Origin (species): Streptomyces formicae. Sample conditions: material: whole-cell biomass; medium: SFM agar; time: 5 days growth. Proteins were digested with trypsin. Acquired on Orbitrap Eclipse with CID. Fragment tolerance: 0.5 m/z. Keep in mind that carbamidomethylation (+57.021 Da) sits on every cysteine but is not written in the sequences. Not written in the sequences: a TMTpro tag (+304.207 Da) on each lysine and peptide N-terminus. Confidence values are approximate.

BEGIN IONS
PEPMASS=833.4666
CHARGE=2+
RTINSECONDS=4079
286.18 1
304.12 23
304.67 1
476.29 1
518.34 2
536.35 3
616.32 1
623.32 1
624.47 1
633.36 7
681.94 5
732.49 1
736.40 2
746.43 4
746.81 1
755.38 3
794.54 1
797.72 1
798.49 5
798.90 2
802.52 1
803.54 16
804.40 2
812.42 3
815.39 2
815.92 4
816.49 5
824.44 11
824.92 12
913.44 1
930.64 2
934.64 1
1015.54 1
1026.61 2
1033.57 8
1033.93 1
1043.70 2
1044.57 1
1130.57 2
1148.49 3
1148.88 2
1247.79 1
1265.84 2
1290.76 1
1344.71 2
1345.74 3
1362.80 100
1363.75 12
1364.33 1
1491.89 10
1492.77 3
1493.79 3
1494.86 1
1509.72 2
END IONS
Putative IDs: {"GRDVVVLGFDER": 0.99}
PTMs: only the fixed ones; Calculated monoisotopic mass: 1664.9171 Da; Precursor error: +1.0 ppm; Share of listed intensity explained: 75%; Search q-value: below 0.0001; Protein match: DUF676 domain-containing protein (KY5_3666, A0A291QB45); Precursor neutral mass: 1664.919 Da
Matched peaks: y2 (304.12), b3-17 (616.32), y5 (623.32), b3 (633.36), b10^2+ (681.94), b4 (732.49), y6 (736.40), b11^2+ (746.43), a5 (803.54), precursor-18^2+ (824.44), b6 (930.64), y9 (1033.57), b7 (1043.70), b7 isotope (1044.57), y10-18 (1130.57), y10 (1148.49), b9 (1247.79), b10-17 (1345.74), b10 (1362.80), b10 isotope (1363.75), b11 (1491.89), b11 isotope (1492.77)